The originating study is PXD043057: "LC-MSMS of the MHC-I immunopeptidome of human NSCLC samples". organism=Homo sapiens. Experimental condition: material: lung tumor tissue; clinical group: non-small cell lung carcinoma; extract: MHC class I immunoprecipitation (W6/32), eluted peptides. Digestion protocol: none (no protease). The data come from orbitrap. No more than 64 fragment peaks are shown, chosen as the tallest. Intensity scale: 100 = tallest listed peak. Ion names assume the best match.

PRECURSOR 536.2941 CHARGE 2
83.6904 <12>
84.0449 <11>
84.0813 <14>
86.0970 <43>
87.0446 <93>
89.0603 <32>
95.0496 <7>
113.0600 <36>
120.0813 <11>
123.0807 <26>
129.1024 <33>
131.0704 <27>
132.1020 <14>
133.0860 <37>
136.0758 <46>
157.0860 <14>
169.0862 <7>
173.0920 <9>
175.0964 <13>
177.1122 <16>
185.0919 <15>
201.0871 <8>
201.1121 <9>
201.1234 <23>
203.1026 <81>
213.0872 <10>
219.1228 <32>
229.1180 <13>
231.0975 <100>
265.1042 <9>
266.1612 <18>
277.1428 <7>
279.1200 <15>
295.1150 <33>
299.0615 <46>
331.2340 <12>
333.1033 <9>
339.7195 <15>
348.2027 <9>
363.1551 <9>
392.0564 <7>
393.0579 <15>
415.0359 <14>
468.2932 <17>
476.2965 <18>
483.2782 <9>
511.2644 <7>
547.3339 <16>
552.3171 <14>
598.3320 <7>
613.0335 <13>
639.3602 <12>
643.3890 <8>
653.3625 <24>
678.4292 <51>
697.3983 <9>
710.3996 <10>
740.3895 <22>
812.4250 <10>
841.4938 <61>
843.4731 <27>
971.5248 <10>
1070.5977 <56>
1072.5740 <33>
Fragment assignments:
132.1020	y1
331.2340	y3
468.2932	y4
678.4292	y6
339.7195	y6 2+
841.4938	y7
231.0975	b2
213.0872	b2-H2O
203.1026	a2
348.2027	PLH internal
476.2965	PLHK internal
511.2644	YPLH internal
547.3339	PLHKA internal
84.0449	Imm-E-H2O
84.0813	Imm-K-NH3
86.0970	Imm-L/I
136.0758	Imm-Y
Match: TEYPLHKAI (0.99)
Modified residues: none; Molecular formula: C50H78N12O14; Theoretical neutral mass: 1070.5760 Da; Order taken from the database: T1-E2, P4-L5, K7-A8